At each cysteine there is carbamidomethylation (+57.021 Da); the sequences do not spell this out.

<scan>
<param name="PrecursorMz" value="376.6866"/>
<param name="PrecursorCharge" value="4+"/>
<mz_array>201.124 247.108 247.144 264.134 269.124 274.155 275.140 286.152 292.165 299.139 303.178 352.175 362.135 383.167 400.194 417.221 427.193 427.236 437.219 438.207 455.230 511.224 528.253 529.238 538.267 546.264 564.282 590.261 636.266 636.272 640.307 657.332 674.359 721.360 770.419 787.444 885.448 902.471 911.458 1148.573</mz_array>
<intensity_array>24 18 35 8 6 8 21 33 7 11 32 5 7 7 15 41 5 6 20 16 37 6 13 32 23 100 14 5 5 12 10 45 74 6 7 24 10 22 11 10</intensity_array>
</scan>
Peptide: KYYM[+15.9949]DLKENQR 99%
Chemical formula: C65H102N18O21S; Calculated monoisotopic mass: 1502.7188 Da; Intensity explained: 75%; Bond coverage: 8 of 10; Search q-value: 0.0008; Species: Homo sapiens; Residues the ladder does not order: K1-Y2, Q10-R11
Marked peaks: 274.155 -> b2-H2O+; 275.140 -> b2-NH3+; 286.152 -> y2-NH3+; 292.165 -> b2+; 303.178 -> y2+; 400.194 -> y3-NH3+; 417.221 -> y3+; 427.236 -> a3+; 437.219 -> b3-H2O+; 438.207 -> b3-NH3+; 455.230 -> b3+; 528.253 -> y4-H2O+; 529.238 -> y4-NH3+; 538.267 -> b4-CH4SO+; 546.264 -> y4+; 657.332 -> y5-NH3+; 674.359 -> y5+; 770.419 -> y6-NH3+; 787.444 -> y6+; 885.448 -> y7-NH3+; 902.471 -> y7+; 1148.573 -> y9-CH4SO+

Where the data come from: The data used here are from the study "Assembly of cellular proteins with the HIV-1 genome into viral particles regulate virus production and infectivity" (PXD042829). Source species: Homo sapiens. Conditions of this sample: strain: Jurkat Flp-In T-REx; material: GFP-trap immunoprecipitate from cell lysate. Enzymatic digestion was performed using trypsin. Instrument | Q Exactive. The peak lists were processed by MaxQuant, which moves fragments of known charge to their 1+ m/z.